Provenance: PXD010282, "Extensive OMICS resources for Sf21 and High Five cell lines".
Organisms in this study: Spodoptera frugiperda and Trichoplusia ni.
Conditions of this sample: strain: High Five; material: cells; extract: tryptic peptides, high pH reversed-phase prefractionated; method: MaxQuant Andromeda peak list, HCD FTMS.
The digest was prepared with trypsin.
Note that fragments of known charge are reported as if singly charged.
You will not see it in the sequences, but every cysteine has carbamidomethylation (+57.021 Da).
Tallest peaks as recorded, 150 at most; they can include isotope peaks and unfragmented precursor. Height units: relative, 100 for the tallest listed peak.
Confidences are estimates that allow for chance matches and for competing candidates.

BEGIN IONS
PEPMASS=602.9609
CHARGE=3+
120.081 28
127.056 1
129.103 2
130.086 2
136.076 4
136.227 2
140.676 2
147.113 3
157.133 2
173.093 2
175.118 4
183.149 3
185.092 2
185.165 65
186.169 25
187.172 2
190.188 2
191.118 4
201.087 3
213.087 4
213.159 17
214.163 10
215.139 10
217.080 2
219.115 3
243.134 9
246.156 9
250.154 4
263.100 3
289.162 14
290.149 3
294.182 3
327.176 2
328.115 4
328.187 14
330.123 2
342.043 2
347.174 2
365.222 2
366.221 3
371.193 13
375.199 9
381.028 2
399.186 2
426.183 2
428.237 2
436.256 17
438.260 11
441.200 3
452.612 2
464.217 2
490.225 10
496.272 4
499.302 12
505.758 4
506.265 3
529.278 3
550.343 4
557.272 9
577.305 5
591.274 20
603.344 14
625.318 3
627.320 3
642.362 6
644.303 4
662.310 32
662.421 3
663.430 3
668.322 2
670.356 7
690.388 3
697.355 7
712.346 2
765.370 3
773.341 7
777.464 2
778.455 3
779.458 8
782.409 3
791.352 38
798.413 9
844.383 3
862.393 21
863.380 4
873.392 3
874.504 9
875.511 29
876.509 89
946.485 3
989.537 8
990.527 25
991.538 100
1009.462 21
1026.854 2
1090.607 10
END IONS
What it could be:
1) LEQWLQFAEATDEAR - 0.99
Precursor mass error: +1.4 ppm; Share of listed intensity explained: 30%; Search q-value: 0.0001; Precursor neutral mass: 1805.861 Da; Stretches of unproven order: L1-E2
Identified fragments: F immonium 120.081, y1 175.118, a2 215.139, b2 243.134, y2 246.156, internal QFA 347.174, b3 371.193, y3 375.199, y4 490.225, a4 529.278, b4 557.272, y5 591.274, a5 642.362, y6-H2O 644.303, y6 662.310, b5 670.356, y7-H2O 773.341, y7 791.352, b6 798.413, y8-H2O 844.383, y8 862.393, y9 1009.462